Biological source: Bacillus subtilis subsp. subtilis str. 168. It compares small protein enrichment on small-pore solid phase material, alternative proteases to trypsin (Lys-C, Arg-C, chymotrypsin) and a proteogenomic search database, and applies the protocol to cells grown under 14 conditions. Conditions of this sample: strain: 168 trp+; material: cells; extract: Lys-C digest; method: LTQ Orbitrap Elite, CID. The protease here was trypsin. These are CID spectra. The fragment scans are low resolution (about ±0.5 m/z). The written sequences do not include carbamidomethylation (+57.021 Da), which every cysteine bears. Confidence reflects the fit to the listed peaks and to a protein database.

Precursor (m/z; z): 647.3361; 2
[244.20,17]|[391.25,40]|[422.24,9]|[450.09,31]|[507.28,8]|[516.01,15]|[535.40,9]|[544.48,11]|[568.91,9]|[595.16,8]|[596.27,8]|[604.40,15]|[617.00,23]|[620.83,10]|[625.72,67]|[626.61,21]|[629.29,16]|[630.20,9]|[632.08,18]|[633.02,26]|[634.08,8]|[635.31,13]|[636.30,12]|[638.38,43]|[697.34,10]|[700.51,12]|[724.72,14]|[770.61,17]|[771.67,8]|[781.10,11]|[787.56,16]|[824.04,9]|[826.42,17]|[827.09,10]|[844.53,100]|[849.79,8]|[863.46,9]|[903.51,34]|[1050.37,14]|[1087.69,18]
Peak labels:
- y2, 244.20
- y3, 391.25
- y6, 700.51
- y7, 787.56
- y8, 844.53
- y9++, 516.01
- y10, 1087.69
- y10++, 544.48
- b3, 450.09
- b4, 507.28
- b8, 903.51
- a3, 422.24
- p-H2O++, 638.38
Candidate sequences:
#1 [Carbamyl]-YGWGSPLVFPK - highly likely
Modifications: carbamylation on the N-terminus; Elemental formula: C64H88N14O15; Calculated monoisotopic mass: 1292.6554 Da; Precursor error: +1.8 ppm; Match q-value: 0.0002; Protein: Probable NADH-dependent butanol dehydrogenase 1 (yugJ, O05239); Residues: 161-171; Taxon: Bacillus subtilis